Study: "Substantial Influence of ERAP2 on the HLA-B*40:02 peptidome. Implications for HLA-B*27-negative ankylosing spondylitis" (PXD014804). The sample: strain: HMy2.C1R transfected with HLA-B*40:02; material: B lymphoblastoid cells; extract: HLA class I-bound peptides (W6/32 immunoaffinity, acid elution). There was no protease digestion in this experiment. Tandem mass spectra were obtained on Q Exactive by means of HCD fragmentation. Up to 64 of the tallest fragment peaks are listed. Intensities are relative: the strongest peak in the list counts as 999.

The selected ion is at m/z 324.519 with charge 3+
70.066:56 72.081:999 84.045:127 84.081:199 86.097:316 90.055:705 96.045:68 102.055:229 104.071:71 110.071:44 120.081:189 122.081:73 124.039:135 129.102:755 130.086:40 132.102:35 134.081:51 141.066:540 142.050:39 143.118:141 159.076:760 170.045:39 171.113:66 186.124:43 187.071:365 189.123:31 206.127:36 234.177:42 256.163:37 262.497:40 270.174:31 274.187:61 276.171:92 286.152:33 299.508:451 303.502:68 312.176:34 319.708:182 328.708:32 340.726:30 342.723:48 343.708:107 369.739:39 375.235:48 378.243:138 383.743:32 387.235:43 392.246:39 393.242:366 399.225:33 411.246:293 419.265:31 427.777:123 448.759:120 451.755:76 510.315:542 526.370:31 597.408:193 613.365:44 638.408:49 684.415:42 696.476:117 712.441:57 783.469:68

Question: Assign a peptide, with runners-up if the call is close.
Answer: GEFKVHRV (confidence 0.99)

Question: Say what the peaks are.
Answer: [(72.08, "Imm-V"), (84.05, "Imm-E-H2O"), (84.08, "Imm-K-NH3"), (102.06, "Imm-E"), (110.07, "Imm-H"), (120.08, "Imm-F"), (159.08, "a2"), (187.07, "b2"), (206.13, "y3^2+"), (262.50, "y6^3+"), (274.19, "y2"), (276.17, "internal-FK"), (319.71, "y5^2+"), (393.24, "y6^2+"), (411.25, "y3"), (448.76, "y7-H2O^2+"), (510.32, "y4"), (638.41, "y5")]